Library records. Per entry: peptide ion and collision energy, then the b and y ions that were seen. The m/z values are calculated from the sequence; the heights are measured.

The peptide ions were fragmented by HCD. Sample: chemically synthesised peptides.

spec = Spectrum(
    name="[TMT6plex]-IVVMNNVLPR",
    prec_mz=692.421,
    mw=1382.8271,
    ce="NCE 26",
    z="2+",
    moz=[175.119, 272.172, 343.254, 385.256, 442.323, 484.324, 541.391, 672.432, 712.410, 786.474, 843.451, 900.517, 942.519, 999.586, 1041.587, 1112.670],
    intensity=[120, 270, 739, 100, 370, 50, 240, 120, 110, 90, 210, 240, 470, 260, 999, 450],
    annotation=["y1", "y2", "b1", "y3", "b2", "y4", "b3", "b4", "y6", "b5", "y7", "b6", "y8", "b7", "y9", "b8"]
)

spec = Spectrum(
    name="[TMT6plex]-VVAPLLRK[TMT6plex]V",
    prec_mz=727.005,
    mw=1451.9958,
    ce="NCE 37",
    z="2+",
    moz=[329.239, 428.307, 499.344, 709.481, 954.666, 1025.703, 1124.772],
    intensity=[999, 749, 500, 250, 500, 500, 500],
    annotation=["b1", "b2", "b3", "b5", "y6", "y7", "y8"]
)

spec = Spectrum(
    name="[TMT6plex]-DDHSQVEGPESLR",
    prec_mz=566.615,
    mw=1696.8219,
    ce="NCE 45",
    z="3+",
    moz=[175.119, 288.203, 299.145, 301.169, 342.661, 345.197, 375.235, 406.690, 460.224, 504.278, 597.283, 601.330, 658.352, 684.315, 787.394, 812.374, 886.463, 1014.521, 1101.553],
    intensity=[270, 50, 460, 30, 240, 190, 180, 120, 999, 50, 180, 80, 280, 90, 130, 20, 60, 10, 10],
    annotation=["y1", "y2", "b3++", "y5++", "b4++", "b1", "y3", "b5++", "b2", "y4", "b3", "y5", "y6", "b4", "y7", "b5", "y8", "y9", "y10"]
)

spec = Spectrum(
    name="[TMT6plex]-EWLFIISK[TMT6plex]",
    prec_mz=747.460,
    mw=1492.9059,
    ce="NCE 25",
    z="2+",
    moz=[359.213, 376.276, 463.308, 545.292, 576.392, 658.376, 689.476, 805.445, 836.544, 918.529, 949.628, 1031.613, 1118.645, 1135.708],
    intensity=[819, 430, 889, 470, 999, 959, 519, 699, 859, 869, 490, 609, 260, 749],
    annotation=["b1", "y1", "y2", "b2", "y3", "b3", "y4", "b4", "y5", "b5", "y6", "b6", "b7", "y7"]
)

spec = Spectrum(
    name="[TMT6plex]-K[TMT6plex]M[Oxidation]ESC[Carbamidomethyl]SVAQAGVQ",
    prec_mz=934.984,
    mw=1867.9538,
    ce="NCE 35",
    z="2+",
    moz=[147.076, 246.145, 303.166, 374.203, 502.262, 573.299, 587.428, 599.304, 648.838, 684.357, 748.386, 783.905, 812.415, 861.950, 863.506, 950.538, 1110.569, 1197.601, 1296.669, 1367.706, 1495.765, 1566.802, 1623.823],
    intensity=[589, 150, 40, 100, 30, 20, 120, 420, 569, 779, 999, 470, 749, 100, 40, 30, 40, 110, 130, 150, 60, 20, 30],
    annotation=["y1", "y2", "y3", "y4", "y5", "y6", "b1", "b6++", "b7++", "b8++", "b9++", "b10++", "b11++", "b12++", "b3", "b4", "b5", "b6", "b7", "b8", "b9", "b10", "b11"]
)

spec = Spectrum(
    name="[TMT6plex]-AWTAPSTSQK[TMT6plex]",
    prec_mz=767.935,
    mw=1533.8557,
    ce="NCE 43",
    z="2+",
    moz=[301.207, 376.276, 487.287, 504.334, 588.334, 591.366, 659.371, 692.414, 756.424, 779.446, 843.456, 876.499, 944.504, 947.536, 1048.584, 1234.663],
    intensity=[999, 330, 509, 140, 490, 190, 210, 100, 10, 70, 20, 320, 10, 100, 50, 20],
    annotation=["b1", "y1", "b2", "y2", "b3", "y3", "b4", "y4", "b5", "y5", "b6", "y6", "b7", "y7", "y8", "y9"]
)

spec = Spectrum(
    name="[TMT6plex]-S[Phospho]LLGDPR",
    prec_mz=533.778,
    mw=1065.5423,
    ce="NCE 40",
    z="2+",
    moz=[175.119, 272.172, 397.169, 623.337, 795.385],
    intensity=[270, 999, 40, 10, 40],
    annotation=["y1", "y2", "b1", "b3", "b5"]
)